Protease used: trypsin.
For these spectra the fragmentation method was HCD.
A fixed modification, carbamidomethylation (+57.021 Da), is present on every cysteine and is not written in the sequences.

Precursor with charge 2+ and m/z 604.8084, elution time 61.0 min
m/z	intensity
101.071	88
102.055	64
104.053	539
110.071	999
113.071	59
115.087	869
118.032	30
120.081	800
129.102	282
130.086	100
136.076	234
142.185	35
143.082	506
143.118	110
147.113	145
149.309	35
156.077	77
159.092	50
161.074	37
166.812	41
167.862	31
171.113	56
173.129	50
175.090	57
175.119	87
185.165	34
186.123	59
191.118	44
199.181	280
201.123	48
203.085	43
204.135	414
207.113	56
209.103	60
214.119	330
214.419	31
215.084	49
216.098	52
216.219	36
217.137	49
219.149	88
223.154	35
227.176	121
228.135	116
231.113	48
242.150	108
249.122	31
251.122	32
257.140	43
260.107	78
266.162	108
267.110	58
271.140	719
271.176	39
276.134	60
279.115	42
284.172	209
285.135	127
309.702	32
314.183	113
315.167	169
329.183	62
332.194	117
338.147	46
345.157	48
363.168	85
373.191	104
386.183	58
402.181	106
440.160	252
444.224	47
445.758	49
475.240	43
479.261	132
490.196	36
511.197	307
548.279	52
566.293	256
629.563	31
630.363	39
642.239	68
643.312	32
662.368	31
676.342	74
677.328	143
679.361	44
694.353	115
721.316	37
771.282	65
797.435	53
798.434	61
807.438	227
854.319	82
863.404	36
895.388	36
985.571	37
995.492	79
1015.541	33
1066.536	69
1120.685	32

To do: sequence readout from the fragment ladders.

The precursor m/z of 604.8084 at charge 2+ translates to a neutral mass of 1207.602 Da.

From a start of water plus a proton (19.018), the y ions read from the C-terminal end:
y1 147.113: +128.095 = K
y2 204.135: +57.022 = G
y3 332.194: +128.059 = Q
y4 479.261: +147.067 = F
y5 566.293: +87.032 = S
y6 694.353: +128.060 = Q
y7 807.438: +113.085 = L/I
y9 995.492: +188.054 = a gap that could be G + M
y10 1066.536: +71.044 = A
Gap between the last y ion and the whole peptide (MH+): 142.07 = maybe A + A

The b series is read from the N-terminus and starts from a proton (1.007):
b? 143.082: +142.075 = maybe A + A
b? 214.119: +71.037 = A
b? 271.140: +57.021 = G
b? 402.181: +131.041 = M

These singly charged ions give only part of the sequence: [gap 142.075]AGMLQSFQGK. L stands for leucine or isoleucine, which have the same mass.

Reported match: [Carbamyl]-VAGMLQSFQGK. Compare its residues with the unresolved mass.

[Carbamyl]-V accounts for the 142.075 gap (calc. 142.074).
Peptide mass: 1207.602 Da (calculated).

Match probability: 99%
Peak annotations: 115.09 a1, 120.08 immonium F, 271.14 b3, 104.05 immonium M, 143.08 b1, 204.14 y2, 214.12 b2, 129.10 y1-H2O, 566.29 y5, 807.44 y7, 315.17 y3-NH3, 147.11 y1, 677.33 y6-NH3, 479.26 y4, 332.19 y3, 694.35 y6, 314.18 y3-H2O, 242.15 internal-LQ, 402.18 b4, 373.19 internal-MLQ, 130.09 y1-NH3, 101.07 immonium Q, 363.17 internal-QSF, 995.49 y9, 260.11 internal-AGM, 676.34 y6-H2O, 1066.54 y10, 329.18 internal-LQS, 276.13 internal-FQ, 186.12 a2, 548.28 y5-H2O, 216.10 internal-QS, 345.16 internal-QSF-H2O